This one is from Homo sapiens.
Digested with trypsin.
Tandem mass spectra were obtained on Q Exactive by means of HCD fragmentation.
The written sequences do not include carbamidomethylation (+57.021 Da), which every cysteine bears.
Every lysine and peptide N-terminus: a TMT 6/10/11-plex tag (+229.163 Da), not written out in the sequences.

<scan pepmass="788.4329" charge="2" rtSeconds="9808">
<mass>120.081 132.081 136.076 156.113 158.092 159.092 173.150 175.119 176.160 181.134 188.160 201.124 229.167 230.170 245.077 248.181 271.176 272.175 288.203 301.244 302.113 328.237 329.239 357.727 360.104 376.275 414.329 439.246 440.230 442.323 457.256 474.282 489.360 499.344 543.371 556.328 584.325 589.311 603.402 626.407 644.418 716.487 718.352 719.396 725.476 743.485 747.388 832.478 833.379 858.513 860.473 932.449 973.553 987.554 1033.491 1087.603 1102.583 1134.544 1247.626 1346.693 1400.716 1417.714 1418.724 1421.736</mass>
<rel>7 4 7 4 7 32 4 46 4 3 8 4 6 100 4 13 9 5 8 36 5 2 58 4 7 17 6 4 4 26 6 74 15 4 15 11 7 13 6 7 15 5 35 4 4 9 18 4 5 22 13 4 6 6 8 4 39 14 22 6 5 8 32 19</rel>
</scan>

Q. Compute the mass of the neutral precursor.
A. 1574.851 Da, obtained as 2 × (m/z − 1.00728).

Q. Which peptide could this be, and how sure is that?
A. VITTVDEDWLR, confident

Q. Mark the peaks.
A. y1 175.119, y2 288.203, y3 474.282, y4 589.311, y5 718.352, y6 833.379, y7 932.449, y8 1033.491, y9 1134.544, y10 1247.626, b1 329.239, b2 442.323, b3 543.371, b4 644.418, b5 743.485, b6 858.513, b7 987.554, b8 1102.583, y1-17 158.092, y2-17 271.176, y3-17 457.256, b4-18 626.407, b5-18 725.476, a1 301.244, a2 414.329, internal-TV 201.124, internal-DE 245.077, internal-DW 302.113, internal-DED 360.104, Imm-W 159.092, whole tag 230.170

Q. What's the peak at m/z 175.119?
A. It is y1 at m/z 175.119: the last residue (R), charge 1+.

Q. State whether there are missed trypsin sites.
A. Missed sites: 0.

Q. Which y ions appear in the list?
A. y1, y2, y3, y4, y5, y6, y7, y8, y9 and y10.

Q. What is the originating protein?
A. AP-4 complex accessory subunit RUSC1 (RUSC1, Q9BVN2), residues 873 to 883.